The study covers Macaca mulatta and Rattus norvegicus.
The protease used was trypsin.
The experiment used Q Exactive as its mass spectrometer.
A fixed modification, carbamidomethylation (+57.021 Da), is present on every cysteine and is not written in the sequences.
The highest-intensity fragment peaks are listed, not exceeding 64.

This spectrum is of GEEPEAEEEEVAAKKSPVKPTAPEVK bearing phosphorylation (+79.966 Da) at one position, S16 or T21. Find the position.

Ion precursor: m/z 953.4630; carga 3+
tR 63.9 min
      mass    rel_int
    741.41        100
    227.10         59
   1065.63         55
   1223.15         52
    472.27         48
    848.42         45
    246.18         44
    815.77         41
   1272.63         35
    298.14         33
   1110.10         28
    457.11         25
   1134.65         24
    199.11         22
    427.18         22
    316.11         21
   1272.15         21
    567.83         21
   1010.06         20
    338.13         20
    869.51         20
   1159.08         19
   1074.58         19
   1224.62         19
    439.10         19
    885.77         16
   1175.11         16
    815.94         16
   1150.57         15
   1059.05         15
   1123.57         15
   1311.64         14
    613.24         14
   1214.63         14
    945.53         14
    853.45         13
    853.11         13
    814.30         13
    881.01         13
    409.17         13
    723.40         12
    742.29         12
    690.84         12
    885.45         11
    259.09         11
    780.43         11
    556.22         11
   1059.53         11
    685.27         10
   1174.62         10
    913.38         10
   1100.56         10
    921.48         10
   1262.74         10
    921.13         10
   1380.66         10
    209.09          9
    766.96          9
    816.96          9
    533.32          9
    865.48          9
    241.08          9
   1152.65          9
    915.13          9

Site assignment: S16 (GEEPEAEEEEVAAKKS[Phospho]PVKPTAPEVK). Looking at y7 at 741.41, y8 at 869.51 and y10 at 1065.63, the match is with S16, not with T21.

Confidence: 99%
Interpreted peaks: 199.11 internal-PT, 209.09 internal-EP-18, 227.10 internal-EP, 241.08 internal-EE-18, 246.18 y2, 259.09 internal-EE, 298.14 internal-PEA, 316.11 b3, 427.18 internal-EPEA, 472.27 y4, 533.32 y10(2+), 556.22 internal-PEAEE, 567.83 y11-98(2+), 613.24 b6, 685.27 internal-PEAEEE, 723.40 y7-18, 741.41 y7, 742.29 b7, 766.96 y15-98(2+), 780.43 y14(2+), 815.94 y15(2+), 848.42 y23(3+), 865.48 y16(2+), 869.51 y8, 881.01 y17-98(2+), 921.48 y17-17(2+), 945.53 y18-98(2+), 1010.06 y19-98(2+), 1059.05 y19(2+), 1065.63 y10, 1074.58 y20-98(2+), 1110.10 y21-98(2+), 1123.57 y20(2+), 1134.65 y11-98, 1150.57 y21-17(2+), 1159.08 y21(2+), 1174.62 y22-98(2+), 1214.63 y11-18, 1223.15 y23-98(2+), 1262.74 y12-98